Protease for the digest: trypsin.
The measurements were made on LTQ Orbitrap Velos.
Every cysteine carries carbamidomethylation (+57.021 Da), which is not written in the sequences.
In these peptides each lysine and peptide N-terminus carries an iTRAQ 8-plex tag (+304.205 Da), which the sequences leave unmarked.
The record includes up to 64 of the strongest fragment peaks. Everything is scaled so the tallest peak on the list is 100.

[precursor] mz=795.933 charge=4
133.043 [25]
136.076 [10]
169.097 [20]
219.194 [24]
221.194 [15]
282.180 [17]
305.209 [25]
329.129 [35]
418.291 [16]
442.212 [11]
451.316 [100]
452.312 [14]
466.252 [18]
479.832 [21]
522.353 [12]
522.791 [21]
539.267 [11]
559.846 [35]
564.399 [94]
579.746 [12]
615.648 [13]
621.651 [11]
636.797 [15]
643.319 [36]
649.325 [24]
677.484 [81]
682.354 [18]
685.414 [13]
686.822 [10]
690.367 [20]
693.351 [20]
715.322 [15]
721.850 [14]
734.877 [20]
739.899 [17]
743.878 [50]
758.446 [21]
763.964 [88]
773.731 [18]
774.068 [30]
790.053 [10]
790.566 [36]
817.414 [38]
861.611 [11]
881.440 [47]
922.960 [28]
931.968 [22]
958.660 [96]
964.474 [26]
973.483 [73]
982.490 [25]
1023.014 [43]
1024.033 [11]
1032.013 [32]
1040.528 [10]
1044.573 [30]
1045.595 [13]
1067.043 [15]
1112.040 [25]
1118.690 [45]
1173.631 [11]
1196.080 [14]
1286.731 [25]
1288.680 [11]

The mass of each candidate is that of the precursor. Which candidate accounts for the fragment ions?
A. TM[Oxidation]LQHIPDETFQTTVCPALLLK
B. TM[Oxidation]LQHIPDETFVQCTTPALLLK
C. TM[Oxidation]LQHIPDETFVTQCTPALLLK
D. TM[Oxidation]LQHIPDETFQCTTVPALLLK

A. Tally of matched b and y ions: 21 for A, 15 for B, 15 for C and 16 for D.

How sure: 0.99
Fragment assignments:
ion	m/z
C(cam) immonium	133.043
internal PA	169.097
internal PAL	282.180
tag ion	305.209
internal CPA	329.129
internal CPAL	442.212
y1	451.316
b5++	466.252
y6++	479.832
b6++	522.791
y7++	559.846
y2	564.399
y3	677.484
b9++	693.351
b10-H2O++	734.877
b10++	743.878
y4	790.566
b11++	817.414
y5	861.611
b12++	881.440
b13-H2O++	922.960
b13++	931.968
y6	958.660
b14-H2O++	973.483
b14++	982.490
b15-H2O++	1023.014
b15++	1032.013
b6	1044.573
b16++	1112.040
y7	1118.690
b18++	1196.080